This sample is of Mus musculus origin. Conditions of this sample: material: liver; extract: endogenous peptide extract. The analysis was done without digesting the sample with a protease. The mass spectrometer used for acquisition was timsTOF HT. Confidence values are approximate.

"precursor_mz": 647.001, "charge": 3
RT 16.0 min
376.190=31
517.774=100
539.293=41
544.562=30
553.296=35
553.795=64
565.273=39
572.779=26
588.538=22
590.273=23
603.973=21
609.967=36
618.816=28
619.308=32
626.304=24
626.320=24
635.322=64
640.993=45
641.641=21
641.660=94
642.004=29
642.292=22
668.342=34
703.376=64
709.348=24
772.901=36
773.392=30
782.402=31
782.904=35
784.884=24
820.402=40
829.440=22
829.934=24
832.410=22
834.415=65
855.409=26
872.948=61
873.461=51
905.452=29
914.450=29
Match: GHSLKSSLSHAMVIDSRN
Estimated confidence: secure, 99%
Also possible: none found
Molecular formula: C80H135N27O27S
Monoisotopic mass: 1937.9741 Da
Bond coverage: 9 of 17
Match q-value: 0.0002
Protein: Sorting and assembly machinery component 50 homolog (Samm50, Q8BGH2)
Organism: Mus musculus
Neutral mass: 1937.981 Da
Residues the ladder does not order: G1-H2, K5-L8, S9-H10, I14-D15, S16-N18
Peak identities:
  376.190 y3
  703.376 y6
  834.415 y7
  905.452 y8
  565.273 y10(2+)
  772.901 y14(2+)
  829.440 y15(2+)
  872.948 y16(2+)
  517.774 b10(2+)
  553.296 b11(2+)
  618.816 b12(2+)
  668.342 b13(2+)
  782.402 b15(2+)
  773.392 b15-18(2+)
  640.993 precursor-18(3+)
  782.904 b15(2+) M+1
  829.934 y15(2+) M+1